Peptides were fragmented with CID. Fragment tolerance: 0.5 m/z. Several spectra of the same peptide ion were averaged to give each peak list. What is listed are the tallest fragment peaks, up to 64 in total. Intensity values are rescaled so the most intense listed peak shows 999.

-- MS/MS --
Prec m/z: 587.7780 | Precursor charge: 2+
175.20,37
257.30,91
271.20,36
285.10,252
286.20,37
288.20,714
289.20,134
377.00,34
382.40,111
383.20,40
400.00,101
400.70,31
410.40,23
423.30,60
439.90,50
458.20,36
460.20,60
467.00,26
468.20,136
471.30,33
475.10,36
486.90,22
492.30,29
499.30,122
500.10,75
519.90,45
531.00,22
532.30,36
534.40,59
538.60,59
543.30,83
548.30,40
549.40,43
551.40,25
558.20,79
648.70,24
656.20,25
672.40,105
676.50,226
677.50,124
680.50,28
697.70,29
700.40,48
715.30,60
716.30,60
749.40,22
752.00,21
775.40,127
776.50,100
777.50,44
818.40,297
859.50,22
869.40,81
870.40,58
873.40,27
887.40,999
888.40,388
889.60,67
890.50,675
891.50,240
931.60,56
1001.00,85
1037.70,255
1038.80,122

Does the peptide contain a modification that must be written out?
No, there is none to report.

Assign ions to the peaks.
175.20 is y(1); 257.30 is a(2); 271.20 is y(2)-NH3; 285.10 is b(2); 288.20 is y(2); 460.20 is y(4); 471.30 is a(4); 499.30 is b(4); 676.50 is y(6); 677.50 is y(6) iso1; 715.30 is b(6); 775.40 is y(7); 869.40 is b(8)-H2O; 870.40 is b(8)-H2O iso1; 873.40 is y(8)-NH3; 887.40 is b(8); 888.40 is b(8) iso1; 890.50 is y(8); 891.50 is y(8) iso1; 1037.70 is y(9); 1038.80 is y(9) iso1

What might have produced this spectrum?
HFDVSEGDIR (0.99)

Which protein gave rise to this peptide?
Multidrug resistance-like ATP-binding protein MdlA (mdlA, P77265), residues 385 to 394.

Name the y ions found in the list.
y1, y2, y4, y6, y7, y8 and y9.